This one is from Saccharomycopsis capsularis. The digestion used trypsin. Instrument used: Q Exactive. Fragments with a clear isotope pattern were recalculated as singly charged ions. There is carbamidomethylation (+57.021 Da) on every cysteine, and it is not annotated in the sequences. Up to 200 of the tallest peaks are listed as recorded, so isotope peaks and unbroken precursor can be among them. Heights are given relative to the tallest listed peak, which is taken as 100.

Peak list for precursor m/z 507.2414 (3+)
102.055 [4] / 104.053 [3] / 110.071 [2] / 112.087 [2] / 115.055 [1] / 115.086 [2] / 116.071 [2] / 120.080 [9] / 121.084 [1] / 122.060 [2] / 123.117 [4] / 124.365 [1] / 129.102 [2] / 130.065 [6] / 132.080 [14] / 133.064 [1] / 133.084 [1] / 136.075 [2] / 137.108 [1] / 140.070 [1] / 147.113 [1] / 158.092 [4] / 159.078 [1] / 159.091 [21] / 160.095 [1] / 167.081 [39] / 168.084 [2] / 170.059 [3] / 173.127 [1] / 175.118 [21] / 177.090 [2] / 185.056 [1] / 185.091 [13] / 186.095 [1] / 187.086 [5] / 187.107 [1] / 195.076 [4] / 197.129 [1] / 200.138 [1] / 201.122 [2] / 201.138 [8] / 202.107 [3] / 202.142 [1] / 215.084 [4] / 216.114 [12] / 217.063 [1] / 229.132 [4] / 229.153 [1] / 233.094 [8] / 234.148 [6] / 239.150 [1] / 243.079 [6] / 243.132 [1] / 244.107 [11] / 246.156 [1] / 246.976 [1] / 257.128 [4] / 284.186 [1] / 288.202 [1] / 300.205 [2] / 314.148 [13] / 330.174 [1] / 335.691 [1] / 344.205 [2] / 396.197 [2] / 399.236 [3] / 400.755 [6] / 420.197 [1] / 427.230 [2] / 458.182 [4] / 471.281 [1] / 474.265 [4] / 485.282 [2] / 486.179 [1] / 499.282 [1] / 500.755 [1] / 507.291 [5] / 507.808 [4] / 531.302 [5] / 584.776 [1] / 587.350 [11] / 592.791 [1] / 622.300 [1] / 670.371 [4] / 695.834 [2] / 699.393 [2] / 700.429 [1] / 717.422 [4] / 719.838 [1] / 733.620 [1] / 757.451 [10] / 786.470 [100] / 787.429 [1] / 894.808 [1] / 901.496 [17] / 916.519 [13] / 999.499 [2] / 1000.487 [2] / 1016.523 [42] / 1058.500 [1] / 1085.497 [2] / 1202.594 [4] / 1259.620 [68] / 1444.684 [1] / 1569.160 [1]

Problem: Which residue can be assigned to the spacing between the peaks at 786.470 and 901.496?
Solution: Peak-to-peak difference 115.026; matches aspartate (D), residue mass 115.027.

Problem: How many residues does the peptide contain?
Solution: The peptide has 12 residues.

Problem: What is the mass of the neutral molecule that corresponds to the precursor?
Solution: Take the m/z, subtract 1.00728, multiply what remains by 3, and you get 1518.702 Da.

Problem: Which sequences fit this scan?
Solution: EMGWDDVRGWLR (99%)

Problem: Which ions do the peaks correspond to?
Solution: 175.118 -> y1 +R; 288.202 -> y2 +L; 531.302 -> y4 +GW; 344.205 -> y5++ +R; 786.470 -> y6 +V; 901.496 -> y7 +D; 1016.523 -> y8 +D; 1202.594 -> y9 +W; 1259.620 -> y10 +G; 695.834 -> y11++ +M; 158.092 -> y1-NH3; 229.132 -> y3-NH3++; 670.371 -> y5-NH3; 335.691 -> y5-NH3++; 999.499 -> y8-NH3; 243.079 -> b2-H2O; 486.179 -> b4-H2O; 102.055 -> a1; 233.094 -> a2; 216.114 -> internal GW-CO; 244.107 -> internal GW; 104.053 -> immonium M; 112.087 -> immonium R-NH3; 159.091 -> immonium W; 160.095 -> immonium W isotope

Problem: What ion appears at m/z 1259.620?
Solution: m/z 1259.620: y10, the last 10 residues (GWDDVRGWLR), charge 1+.

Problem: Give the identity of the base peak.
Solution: The peak at m/z 786.470 is assigned to y6, which represents the last 6 residues (VRGWLR), charge 1+.

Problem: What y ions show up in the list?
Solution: y1, y2, y4, y5, y6, y7, y8, y9, y10 and y11.